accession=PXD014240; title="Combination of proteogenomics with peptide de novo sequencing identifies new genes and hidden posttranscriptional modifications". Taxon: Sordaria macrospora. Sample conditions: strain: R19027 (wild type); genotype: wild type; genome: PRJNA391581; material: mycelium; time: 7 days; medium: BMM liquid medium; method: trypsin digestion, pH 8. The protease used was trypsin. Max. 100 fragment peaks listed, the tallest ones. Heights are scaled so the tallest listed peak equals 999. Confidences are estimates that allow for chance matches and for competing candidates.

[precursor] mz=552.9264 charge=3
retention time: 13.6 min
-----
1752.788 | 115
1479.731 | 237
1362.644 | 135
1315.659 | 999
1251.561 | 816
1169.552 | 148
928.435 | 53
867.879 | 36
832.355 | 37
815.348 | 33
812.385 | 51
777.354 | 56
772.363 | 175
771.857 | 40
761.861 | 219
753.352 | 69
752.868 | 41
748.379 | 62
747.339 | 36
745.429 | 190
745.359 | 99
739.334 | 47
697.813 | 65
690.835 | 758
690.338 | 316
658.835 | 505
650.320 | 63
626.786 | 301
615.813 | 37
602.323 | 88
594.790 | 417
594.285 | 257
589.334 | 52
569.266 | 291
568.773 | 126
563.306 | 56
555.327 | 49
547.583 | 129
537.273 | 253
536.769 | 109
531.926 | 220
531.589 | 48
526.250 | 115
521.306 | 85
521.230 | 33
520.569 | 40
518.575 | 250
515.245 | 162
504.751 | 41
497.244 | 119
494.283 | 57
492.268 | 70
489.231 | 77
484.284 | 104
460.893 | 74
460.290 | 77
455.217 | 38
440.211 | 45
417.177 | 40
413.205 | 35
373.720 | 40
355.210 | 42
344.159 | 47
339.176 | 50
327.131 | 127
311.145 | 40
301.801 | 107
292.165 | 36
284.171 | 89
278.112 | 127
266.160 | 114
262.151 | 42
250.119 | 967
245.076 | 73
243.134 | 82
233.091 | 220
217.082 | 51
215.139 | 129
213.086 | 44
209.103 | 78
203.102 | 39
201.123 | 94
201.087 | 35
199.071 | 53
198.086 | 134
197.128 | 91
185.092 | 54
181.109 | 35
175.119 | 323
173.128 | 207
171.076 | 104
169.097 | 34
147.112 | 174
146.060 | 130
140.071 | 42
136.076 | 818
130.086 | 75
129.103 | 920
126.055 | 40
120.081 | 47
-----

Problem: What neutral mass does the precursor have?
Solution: Applying (m/z − 1.00728) × 3 yields 1655.757 Da.

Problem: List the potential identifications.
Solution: NYKDEM[+15.9949]DREATIR (prob. 0.99)

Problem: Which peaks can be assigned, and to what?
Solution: 175.119 is y1, 460.290 is y4, 589.334 is y5, 745.429 is y6, 568.773 is y9^2, 1251.561 is y10, 690.338 is y11^2, 771.857 is y12^2, 278.112 is b2, 521.230 is b4, 536.769 is y9-64^2, 1315.659 is y11-64, 1362.644 is y11-17, 250.119 is a2, 531.589 is precursor-64^3, 136.076 is imm Y
Apparently also in the isolation window: KQQVAEEDIDEDEAVRAHK (4+, m/z 553.27): 147.112 is y1, 284.171 is y2, 355.210 is y3, 484.284 is b4, 555.327 is b5, 928.435 is b8, 1169.552 is y10